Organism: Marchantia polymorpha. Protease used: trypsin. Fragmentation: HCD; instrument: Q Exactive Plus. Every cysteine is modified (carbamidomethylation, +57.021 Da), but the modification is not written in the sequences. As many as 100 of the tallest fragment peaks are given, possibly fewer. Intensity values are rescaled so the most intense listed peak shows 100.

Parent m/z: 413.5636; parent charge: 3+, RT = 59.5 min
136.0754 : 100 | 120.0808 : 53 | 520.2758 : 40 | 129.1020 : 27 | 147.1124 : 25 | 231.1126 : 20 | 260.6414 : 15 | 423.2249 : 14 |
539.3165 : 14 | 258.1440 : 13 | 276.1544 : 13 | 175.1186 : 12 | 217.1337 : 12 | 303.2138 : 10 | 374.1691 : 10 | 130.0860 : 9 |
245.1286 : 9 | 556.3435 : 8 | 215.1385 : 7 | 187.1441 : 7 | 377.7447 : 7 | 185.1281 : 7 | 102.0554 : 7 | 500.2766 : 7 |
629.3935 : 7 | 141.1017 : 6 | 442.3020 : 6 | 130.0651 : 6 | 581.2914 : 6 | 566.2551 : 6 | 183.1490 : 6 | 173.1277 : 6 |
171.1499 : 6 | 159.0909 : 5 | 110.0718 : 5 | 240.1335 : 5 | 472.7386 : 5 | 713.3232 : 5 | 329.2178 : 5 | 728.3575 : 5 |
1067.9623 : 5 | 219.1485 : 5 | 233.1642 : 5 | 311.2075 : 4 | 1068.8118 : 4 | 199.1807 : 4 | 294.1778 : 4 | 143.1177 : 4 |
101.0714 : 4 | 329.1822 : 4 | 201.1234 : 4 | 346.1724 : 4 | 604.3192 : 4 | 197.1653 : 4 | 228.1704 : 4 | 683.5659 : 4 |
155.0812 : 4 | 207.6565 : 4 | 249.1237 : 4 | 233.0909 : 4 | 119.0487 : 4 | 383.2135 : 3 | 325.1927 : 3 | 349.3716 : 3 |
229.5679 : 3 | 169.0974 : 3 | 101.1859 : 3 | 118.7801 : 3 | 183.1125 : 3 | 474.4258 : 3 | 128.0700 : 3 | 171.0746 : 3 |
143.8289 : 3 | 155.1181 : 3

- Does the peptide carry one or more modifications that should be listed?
  Modifications to report: none.

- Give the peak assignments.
  147.1124 y1, 276.1544 y2, 423.2249 y3, 520.2758 y4, 260.6414 y4++, 228.1704 b2, 329.2178 b3, 442.3020 b4, 556.3435 b5, 129.1020 y1-H2O, 130.0860 y1-NH3, 258.1440 y2-H2O, 311.2075 b3-H2O, 539.3165 b5-NH3, 173.1277 internal VT-CO, 183.1125 internal VT-H2O, 187.1441 internal TI-CO, 201.1234 internal VT, 215.1385 internal TI, 217.1337 internal PF-CO, 245.1286 internal PF, 329.1822 internal TIN, 374.1691 internal PFE, 102.0554 Imm-E, 120.0808 Imm-F, 136.0754 Imm-Y

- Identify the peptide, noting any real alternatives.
  KVTINYPFEK
Certainty: 99%

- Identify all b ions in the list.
  b2, b3, b4 and b5.